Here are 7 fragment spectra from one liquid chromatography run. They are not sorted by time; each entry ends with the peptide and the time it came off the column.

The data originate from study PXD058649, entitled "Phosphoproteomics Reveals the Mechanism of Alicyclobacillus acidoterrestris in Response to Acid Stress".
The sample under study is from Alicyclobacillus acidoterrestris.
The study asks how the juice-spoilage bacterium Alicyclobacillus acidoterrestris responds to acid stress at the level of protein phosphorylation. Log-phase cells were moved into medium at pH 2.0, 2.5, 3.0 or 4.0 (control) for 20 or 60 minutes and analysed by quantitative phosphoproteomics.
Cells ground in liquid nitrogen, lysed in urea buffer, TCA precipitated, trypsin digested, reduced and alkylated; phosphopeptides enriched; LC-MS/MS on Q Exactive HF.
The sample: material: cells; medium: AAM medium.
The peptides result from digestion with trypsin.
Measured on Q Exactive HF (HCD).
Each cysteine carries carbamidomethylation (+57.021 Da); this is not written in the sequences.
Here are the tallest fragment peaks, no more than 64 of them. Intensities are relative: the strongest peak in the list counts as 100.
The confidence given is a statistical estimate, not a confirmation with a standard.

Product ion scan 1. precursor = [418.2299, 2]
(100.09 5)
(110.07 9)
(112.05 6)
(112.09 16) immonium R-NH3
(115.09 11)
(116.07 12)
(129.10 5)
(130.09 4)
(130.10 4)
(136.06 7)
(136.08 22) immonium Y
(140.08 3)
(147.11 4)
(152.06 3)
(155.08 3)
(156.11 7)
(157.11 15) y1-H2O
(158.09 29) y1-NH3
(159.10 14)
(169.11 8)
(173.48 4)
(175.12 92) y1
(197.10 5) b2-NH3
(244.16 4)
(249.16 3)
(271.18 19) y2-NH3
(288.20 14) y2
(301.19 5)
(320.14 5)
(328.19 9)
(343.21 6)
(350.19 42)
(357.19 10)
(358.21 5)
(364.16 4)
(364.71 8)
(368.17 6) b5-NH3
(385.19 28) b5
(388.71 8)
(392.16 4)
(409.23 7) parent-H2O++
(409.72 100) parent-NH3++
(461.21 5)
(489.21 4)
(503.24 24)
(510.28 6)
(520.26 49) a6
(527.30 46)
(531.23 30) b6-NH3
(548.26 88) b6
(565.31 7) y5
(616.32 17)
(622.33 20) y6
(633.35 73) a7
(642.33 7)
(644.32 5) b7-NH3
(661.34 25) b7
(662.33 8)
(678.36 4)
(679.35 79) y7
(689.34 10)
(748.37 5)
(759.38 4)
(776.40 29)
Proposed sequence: RGGGGYIR
Confidence: almost certain
Could also be: n/a
tR = 12.3 min

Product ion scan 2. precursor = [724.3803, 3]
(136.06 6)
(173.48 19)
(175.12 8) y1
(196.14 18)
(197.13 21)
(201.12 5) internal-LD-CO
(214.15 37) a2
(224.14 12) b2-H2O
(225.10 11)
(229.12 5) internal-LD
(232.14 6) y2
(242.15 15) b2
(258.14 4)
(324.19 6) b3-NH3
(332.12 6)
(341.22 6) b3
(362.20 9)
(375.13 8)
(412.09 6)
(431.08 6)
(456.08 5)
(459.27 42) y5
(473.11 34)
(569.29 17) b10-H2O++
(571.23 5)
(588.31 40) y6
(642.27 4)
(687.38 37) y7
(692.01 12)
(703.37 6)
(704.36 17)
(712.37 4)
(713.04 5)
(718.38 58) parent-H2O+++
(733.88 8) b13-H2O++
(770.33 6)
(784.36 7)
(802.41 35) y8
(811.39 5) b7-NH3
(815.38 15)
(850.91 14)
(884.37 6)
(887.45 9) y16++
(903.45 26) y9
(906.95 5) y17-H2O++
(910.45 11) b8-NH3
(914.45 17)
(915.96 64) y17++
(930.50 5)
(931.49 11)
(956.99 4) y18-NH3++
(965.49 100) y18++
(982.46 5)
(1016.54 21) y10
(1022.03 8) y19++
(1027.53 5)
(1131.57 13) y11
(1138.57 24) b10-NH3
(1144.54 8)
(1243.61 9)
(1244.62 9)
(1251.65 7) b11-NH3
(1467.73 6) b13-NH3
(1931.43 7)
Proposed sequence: QLVGNCRVLDLTDVEGGIGR
Confidence: almost certain
Could also be: n/a
tR = 46.6 min

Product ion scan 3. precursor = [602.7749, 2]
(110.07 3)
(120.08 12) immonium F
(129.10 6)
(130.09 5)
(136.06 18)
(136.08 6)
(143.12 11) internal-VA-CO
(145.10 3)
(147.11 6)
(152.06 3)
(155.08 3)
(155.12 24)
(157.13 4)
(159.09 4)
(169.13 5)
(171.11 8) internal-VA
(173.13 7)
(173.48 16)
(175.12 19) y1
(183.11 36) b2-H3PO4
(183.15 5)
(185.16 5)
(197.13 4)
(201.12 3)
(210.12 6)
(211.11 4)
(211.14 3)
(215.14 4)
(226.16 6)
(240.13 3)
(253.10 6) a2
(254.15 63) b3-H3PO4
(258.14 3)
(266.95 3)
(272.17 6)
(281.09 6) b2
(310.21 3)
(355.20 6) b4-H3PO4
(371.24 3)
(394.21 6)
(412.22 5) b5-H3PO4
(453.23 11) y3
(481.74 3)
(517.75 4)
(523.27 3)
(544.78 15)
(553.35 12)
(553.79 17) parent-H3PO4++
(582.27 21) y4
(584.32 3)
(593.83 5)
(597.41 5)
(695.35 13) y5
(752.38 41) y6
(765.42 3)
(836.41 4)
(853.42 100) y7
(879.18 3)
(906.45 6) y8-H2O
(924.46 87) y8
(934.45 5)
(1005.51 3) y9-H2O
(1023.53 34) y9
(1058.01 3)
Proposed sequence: T(+79.97)VATGIEMFR
Confidence: almost certain
Could also be: n/a
tR = 47.1 min

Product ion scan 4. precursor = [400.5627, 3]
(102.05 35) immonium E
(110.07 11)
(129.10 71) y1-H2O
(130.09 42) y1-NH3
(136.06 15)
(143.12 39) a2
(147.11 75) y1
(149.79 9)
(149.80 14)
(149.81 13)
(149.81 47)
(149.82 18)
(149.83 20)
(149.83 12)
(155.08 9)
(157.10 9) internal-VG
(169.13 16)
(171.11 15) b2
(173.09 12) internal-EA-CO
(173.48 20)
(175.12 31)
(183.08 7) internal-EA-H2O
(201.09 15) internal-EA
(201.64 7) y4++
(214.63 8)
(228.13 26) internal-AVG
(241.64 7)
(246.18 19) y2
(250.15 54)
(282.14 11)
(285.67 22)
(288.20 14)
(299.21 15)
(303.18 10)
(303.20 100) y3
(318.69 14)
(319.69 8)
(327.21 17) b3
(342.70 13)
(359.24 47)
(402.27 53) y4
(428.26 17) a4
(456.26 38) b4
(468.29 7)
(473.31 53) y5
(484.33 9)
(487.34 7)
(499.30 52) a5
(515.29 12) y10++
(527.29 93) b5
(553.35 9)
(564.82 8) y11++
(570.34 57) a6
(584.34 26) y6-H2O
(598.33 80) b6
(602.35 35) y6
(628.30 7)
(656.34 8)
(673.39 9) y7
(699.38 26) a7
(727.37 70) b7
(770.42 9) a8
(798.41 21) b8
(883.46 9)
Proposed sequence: AVREAAEAVGVK
Confidence: almost certain
Could also be: n/a
tR = 19.7 min

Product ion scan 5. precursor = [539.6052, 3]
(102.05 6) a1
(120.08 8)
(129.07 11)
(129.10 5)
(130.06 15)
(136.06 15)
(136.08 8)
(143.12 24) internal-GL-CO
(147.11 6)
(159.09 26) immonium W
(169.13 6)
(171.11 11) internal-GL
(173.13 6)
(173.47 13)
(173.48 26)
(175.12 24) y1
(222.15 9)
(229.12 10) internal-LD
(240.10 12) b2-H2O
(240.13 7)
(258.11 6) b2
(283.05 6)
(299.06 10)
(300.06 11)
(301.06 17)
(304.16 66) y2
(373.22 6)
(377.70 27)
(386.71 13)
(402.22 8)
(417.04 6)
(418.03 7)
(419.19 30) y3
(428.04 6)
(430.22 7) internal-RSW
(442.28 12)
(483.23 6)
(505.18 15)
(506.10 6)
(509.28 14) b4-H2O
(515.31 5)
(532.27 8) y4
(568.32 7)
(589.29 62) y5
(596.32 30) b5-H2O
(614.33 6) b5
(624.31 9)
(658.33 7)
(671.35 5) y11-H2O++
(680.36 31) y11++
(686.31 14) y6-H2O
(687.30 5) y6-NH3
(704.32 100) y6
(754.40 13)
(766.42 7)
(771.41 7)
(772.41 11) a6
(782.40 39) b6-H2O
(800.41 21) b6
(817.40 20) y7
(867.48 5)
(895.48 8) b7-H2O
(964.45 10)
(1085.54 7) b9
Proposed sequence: EQIRSWLDGLDER
Confidence: almost certain
Could also be: n/a
tR = 46.2 min

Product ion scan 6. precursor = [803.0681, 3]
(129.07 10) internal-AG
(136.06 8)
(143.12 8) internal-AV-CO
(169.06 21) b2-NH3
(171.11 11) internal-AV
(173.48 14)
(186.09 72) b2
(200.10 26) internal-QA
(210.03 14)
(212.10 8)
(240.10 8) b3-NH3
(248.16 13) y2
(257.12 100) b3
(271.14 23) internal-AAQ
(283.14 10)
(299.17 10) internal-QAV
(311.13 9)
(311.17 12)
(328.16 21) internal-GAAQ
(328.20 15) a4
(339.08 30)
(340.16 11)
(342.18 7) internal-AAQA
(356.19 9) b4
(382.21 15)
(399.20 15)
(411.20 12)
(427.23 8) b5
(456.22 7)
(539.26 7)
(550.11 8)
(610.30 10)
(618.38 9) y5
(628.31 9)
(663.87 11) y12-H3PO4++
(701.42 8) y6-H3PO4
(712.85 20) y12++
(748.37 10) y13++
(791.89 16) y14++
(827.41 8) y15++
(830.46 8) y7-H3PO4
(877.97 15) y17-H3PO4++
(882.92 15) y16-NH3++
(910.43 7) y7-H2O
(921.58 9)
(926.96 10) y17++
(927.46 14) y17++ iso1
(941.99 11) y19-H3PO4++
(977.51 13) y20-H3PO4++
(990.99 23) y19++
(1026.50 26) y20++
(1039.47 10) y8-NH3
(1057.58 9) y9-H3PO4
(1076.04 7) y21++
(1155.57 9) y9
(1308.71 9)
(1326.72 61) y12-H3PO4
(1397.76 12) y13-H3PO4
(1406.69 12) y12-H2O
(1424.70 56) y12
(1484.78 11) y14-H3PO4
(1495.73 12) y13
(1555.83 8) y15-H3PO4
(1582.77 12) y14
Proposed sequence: GQAVAGAAQASAPTAVQET(+79.97)KELTK
Confidence: almost certain
Could also be: n/a
tR = 28.2 min

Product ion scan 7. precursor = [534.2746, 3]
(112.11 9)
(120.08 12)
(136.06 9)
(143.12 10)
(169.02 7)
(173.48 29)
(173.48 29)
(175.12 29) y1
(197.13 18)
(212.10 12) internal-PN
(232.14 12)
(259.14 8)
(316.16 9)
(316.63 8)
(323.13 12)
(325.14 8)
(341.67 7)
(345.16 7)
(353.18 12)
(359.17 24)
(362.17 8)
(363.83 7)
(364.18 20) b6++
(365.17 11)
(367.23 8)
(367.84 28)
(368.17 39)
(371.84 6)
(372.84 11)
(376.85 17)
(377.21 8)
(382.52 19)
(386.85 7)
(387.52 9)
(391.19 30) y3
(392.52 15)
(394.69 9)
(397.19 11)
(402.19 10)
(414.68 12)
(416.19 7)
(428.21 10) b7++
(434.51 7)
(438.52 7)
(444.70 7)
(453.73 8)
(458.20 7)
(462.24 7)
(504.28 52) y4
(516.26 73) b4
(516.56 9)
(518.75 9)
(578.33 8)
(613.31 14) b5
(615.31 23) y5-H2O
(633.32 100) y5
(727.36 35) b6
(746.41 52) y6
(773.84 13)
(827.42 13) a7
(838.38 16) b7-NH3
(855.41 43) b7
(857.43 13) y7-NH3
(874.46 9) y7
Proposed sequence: MRIDPNQLELSER
Confidence: almost certain
Could also be: n/a
tR = 36.8 min